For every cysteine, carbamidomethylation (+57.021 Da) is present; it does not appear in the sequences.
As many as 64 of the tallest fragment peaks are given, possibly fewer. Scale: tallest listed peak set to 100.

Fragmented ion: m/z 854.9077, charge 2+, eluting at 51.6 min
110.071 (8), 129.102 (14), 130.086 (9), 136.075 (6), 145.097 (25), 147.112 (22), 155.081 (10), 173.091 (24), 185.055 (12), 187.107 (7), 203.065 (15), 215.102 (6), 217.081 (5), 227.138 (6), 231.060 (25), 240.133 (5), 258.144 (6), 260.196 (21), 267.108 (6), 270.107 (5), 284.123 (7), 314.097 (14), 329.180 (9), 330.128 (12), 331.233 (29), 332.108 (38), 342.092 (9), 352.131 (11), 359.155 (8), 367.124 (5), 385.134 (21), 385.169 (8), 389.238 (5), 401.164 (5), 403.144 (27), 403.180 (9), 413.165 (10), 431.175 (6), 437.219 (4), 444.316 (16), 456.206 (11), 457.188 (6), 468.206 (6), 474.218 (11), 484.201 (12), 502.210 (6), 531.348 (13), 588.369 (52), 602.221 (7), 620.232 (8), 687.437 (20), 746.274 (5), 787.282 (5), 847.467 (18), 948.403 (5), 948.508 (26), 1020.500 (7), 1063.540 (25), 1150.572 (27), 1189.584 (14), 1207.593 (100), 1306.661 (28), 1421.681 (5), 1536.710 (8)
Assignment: ATN[+0.9840]DVGSDTCVGSIALK
Probability correct: 99%
PTMs: deamidation on N3 | Monoisotopic mass: 1707.7985 Da | Cleavages seen: 15 of 16 | From protein: Titin (TTN, Q8WZ42) | Residues: 8400-8416 | Species: Homo sapiens
Peak assignments:
mz,ion
129.102,y1-H2O
130.086,y1-NH3
145.097,a2
147.112,y1
155.081,b2-H2O
173.091,b2
185.055,internal SD-H2O
187.107,internal DV-CO
203.065,internal SD
215.102,internal DV
217.081,internal TN[+0.9840]
231.060,internal N[+0.9840]D
240.133,internal GSI-H2O
258.144,internal GSI
260.196,y2
270.107,b3-H2O
314.097,internal TN[+0.9840]D-H2O
329.180,internal GSIA
330.128,internal N[+0.9840]DV
331.233,y3
332.108,internal TN[+0.9840]D
359.155,internal DVGS
385.134,b4-H2O
403.144,b4
431.175,internal TN[+0.9840]DV
444.316,y4
474.218,a5
484.201,b5-H2O
502.210,b5
531.348,y5
588.369,y6
687.437,y7
847.467,y8
948.508,y9
1063.540,y10
1150.572,y11
1189.584,y12-H2O
1207.593,y12
1306.661,y13
1421.681,y14
1536.710,y15

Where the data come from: Taxon: Homo sapiens. Conditions of this sample: clinical group: histologically normal; time: adult; material: heart; extract: SDS-PAGE gel protein fractionation; method: gel fractionation, LTQ Orbitrap Elite; fraction: 04. The digest was prepared with trypsin. The fragments were produced by HCD.